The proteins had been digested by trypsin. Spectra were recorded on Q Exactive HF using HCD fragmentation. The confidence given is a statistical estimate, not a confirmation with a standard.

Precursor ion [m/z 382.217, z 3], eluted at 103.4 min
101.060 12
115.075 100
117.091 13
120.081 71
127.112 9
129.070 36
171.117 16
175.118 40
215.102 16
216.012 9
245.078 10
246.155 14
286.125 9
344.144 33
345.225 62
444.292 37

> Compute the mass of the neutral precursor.
The m/z less the proton mass (1.00728), all multiplied by 3, is 1143.629 Da.

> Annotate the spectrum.
175.118 y1, 246.155 y2, 345.225 y3, 444.292 y4, 215.102 b2, 344.144 b3, 245.078 int(DE), 120.081 immonium F

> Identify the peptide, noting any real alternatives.
VDEIPFVVAR [99%]

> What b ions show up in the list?
b2 and b3.